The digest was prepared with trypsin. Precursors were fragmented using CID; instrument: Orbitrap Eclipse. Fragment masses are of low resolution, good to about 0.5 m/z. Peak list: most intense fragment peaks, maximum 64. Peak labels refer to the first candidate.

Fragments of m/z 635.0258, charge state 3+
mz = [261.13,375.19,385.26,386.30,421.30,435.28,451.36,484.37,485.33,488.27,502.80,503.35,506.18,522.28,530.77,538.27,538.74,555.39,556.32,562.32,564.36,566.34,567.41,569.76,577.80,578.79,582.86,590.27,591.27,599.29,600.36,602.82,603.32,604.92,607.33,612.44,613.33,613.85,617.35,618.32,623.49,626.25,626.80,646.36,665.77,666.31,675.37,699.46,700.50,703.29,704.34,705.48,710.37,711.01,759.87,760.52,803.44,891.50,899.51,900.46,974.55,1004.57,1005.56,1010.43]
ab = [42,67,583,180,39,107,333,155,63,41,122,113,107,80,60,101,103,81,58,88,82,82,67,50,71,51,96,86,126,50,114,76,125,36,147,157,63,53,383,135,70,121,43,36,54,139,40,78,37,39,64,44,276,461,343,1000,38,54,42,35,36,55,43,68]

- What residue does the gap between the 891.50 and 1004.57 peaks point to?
  Difference 113.07, in line with leucine or isoleucine (L/I) (residue mass 113.08).

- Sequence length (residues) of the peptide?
  It has 15 residues.

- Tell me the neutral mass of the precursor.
  1902.056 Da, the result of (m/z minus 1.00728) times 3.

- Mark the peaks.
  * 385.26 = y3
* 386.30 = y3 iso1
* 484.37 = y4
* 485.33 = y4 iso1
* 538.74 = b7^2
* 555.39 = y5
* 562.32 = a3
* 590.27 = b3
* 603.32 = b8^2
* 612.44 = y6
* 613.33 = y6 iso1
* 646.36 = b9^2
* 699.46 = y7
* 700.50 = y7 iso1
* 710.37 = b11^2
* 759.87 = b12^2
* 891.50 = b5
* 899.51 = y9
* 1004.57 = b6
* 1005.56 = b6 iso1

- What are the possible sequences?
  [+304.2071]-TLADWLAESGAVPLR 99%

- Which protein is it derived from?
  NmrA-like domain-containing protein (KY5_7696c, A0A291QMK1), residues 278 to 292.

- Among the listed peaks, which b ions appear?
  b3, b5, b6, b7, b8, b9, b11 and b12.

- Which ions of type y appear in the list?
  y3, y4, y5, y6, y7 and y9.